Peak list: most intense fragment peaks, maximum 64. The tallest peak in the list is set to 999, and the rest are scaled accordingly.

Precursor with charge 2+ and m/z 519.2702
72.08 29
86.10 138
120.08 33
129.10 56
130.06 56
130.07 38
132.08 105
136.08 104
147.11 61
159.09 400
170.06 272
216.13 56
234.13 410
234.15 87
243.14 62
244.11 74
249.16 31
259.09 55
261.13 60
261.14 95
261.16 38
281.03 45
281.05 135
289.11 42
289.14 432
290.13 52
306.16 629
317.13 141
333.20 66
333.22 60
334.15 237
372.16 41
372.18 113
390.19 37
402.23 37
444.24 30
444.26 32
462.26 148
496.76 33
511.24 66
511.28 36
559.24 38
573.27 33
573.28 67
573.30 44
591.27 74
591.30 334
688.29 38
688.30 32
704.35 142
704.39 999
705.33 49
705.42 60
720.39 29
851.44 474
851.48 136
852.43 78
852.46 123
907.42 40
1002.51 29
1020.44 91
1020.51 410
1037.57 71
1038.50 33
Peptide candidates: {"WFLEEVSK": 0.99}
Modified residues: none
Formula: C50H72N10O14
Theoretical neutral mass: 1036.5229 Da
Cleavages seen: 7 of 7
Species: Limosilactobacillus reuteri
Peak labels: 72.08 imm(V), 86.10 imm(L/I), 120.08 imm(F), 147.11 y1, 159.09 a1, 216.13 y2-H2O, 234.15 y2, 243.14 int(LE), 259.09 int(EE), 261.16 int(FL), 306.16 a2, 333.22 y3, 334.15 b2, 372.18 int(LEE), 444.24 y4-H2O, 462.26 y4, 573.28 y5-H2O, 591.30 y5, 704.39 y6, 705.33 b5, 851.44 y7

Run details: The sample: organism: Lactobacillus reuteri; strain: ATCC 23272; material: cell pellet; time: 60 h growth; medium: MRS broth, anaerobic. Proteolysis was carried out with trypsin. What were the spectra measured on? TripleTOF 5600.